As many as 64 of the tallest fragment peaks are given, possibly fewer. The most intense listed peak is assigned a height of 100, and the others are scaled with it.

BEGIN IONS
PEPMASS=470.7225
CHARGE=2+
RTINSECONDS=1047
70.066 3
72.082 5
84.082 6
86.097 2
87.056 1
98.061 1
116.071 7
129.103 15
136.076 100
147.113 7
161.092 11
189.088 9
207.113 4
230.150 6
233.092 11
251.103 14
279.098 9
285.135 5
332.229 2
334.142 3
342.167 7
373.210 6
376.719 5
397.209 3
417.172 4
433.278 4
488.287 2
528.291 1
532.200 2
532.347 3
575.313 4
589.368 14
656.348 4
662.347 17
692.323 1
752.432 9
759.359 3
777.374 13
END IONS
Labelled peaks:
ion	m/z
y1 +K	147.113
y4 +NQV	488.287
y5 +S	575.313
y6 +S	662.347
y7 +D	777.374
b2 +YD	279.098
y1-H2O	129.103
y7-H2O	759.359
a2	251.103
int SSNQ	417.172
imm. V	72.082
imm. K-NH3	84.082
imm. N	87.056
imm. Y	136.076
Best hit: YDSSNQVK
Confidence: 99%
Mods: none | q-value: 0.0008 | From protein: Methyl-CpG-binding domain protein 3 (Mbd3, Q9Z2D8) | Species: Mus musculus | Measured neutral mass: 939.430 Da

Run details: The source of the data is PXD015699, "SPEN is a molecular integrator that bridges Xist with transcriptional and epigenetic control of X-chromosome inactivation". Sample organism: Mus musculus. Sample conditions: material: nuclear extract; extract: GFP-trap immunoprecipitate. Protein digestion was performed with trypsin. Spectra were acquired by HCD fragmentation; the instrument was Q Exactive HF-X.